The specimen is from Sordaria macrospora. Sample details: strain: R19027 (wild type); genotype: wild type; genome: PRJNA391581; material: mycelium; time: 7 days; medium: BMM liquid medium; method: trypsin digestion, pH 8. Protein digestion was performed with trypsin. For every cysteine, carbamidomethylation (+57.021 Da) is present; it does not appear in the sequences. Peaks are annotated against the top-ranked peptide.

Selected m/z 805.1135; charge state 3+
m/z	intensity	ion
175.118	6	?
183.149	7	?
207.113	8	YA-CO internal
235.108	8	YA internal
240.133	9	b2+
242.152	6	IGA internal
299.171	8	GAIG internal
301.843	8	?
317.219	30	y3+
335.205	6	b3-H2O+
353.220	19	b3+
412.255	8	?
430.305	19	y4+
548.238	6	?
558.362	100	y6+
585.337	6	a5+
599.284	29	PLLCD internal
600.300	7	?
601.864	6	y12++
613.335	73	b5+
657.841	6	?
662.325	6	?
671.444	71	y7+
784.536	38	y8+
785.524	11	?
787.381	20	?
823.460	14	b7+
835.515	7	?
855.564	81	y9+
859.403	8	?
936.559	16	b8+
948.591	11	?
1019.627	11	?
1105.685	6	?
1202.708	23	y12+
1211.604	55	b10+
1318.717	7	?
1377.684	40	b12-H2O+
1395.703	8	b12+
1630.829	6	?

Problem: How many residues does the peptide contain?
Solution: Residue count: 22.

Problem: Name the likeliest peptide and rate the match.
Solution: (-17.03)-QKLPYPLLCDPSYALIGAIGLK
Reliability: near certain, 99%

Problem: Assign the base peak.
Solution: The signal at m/z 558.362 corresponds to y6+, namely the last 6 residues (GAIGLK), charge 1+.

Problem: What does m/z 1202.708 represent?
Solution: Assignment for m/z 1202.708: y12+, i.e. the last 12 residues (PSYALIGAIGLK), charge 1+.

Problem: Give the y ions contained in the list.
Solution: y3, y4, y6, y7, y8, y9 and y12.

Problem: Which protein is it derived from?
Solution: thioredoxin-dependent peroxiredoxin (SMACR_05546, A0A8S8ZXN1), residues 173 to 194.